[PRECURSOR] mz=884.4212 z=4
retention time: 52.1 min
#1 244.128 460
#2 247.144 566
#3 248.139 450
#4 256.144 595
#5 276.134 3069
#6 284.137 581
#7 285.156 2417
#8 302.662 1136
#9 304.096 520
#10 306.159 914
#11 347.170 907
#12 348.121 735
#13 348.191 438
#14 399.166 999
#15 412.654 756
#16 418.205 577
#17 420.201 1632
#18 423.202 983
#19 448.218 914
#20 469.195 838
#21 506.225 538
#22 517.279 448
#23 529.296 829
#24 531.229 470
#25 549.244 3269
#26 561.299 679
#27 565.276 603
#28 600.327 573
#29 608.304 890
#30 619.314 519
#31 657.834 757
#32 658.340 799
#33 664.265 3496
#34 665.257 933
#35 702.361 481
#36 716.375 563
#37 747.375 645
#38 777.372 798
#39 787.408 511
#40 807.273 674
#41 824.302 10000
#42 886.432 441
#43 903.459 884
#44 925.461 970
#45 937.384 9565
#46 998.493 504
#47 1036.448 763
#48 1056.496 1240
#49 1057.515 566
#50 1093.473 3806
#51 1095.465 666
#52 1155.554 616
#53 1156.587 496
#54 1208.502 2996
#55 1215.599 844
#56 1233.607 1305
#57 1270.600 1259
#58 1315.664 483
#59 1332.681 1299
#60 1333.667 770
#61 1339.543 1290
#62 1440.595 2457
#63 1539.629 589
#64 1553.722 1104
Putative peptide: GVQYLNDIKDSVVAAFQFVTMDGVLC(+57.02)DENMR
Chance of being right: 99%
Alternative assignments: none found
Mods: carbamidomethylation on C26
Elemental formula: C153H240N40O50S3
Monoisotopic mass: 3533.6629 Da
Explained intensity: 79%
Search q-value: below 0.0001
Source protein: Elongation factor 2 (EmuJ_000865300, A0A068Y960)
Position in protein: 660-690
Organism: Echinococcus multilocularis
Precursor neutral mass: 3533.656 Da
Residues whose order the peaks leave open: G1-Q3, N6-I8, K9-S11, F16-V19, M30-R31
Fragment ions:
internal-KD: 244.13
internal-FV: 247.14
internal-FQ-CO: 248.14
internal-FQ: 276.13
b3+: 285.16
internal-MDG: 304.10
y2+: 306.16
internal-AFQ: 347.17
internal-TMD: 348.12
internal-FVT: 348.19
y6++: 412.65
internal-AAFQ: 418.21
y3+: 420.20
internal-FQF: 423.20
b4+: 448.22
y7++: 469.20
internal-YLND: 506.23
y4-H2O+: 531.23
y4+: 549.24
b5+: 561.30
b10-NH3++: 565.28
b11-H2O++: 608.30
b12-H2O++: 657.83
b12-H2O++ isotope: 658.34
y5+: 664.27
b13++: 716.38
b15++: 787.41
y6-NH3+: 807.27
y6+: 824.30
b8-NH3+: 886.43
b8+: 903.46
y7+: 937.38
y8+: 1036.45
y9+: 1093.47
y10+: 1208.50
b11-H2O+: 1215.60
b11+: 1233.61
b12-NH3+: 1315.66
b12+: 1332.68
y11+: 1339.54
y12+: 1440.60

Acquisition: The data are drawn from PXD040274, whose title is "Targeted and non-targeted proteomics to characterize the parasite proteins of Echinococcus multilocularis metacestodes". Source species: Echinococcus multilocularis. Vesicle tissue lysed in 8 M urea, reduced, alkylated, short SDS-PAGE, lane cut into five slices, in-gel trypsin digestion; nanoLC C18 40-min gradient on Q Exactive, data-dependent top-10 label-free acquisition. The sample: material: metacestode vesicle tissue; method: nanoLC C18, Q Exactive, data-dependent label-free. Proteolysis was carried out with trypsin. Tandem mass spectra were obtained by HCD.